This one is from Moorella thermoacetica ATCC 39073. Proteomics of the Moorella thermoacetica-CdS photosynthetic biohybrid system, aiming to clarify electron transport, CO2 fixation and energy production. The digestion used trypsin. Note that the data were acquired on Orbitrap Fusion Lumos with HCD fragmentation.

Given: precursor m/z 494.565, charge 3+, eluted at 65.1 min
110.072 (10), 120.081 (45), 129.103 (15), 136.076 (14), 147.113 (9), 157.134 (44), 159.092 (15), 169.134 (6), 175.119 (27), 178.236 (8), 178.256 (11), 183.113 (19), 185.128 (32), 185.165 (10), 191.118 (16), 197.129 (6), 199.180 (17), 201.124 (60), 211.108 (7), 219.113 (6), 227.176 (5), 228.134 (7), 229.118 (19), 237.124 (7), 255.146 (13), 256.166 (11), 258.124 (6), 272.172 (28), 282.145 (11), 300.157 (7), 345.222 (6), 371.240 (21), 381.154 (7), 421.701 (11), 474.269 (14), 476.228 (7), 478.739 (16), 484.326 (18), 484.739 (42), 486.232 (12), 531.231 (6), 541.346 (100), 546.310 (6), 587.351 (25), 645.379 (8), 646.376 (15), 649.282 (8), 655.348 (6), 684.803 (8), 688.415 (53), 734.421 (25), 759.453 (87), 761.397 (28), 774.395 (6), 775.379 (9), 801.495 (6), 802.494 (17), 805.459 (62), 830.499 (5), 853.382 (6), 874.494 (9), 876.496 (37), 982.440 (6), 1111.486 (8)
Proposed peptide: IAWEEAEHAAHFA [fair]
Annotation:
F immonium 120.081
a2 157.134
b2 185.128
W immonium 159.092
H immonium 110.072
y11²⁺ 649.282
y10 1111.486
y12²⁺ 684.803
y2 237.124
y9 982.440
y2-H2O 219.113
y8 853.382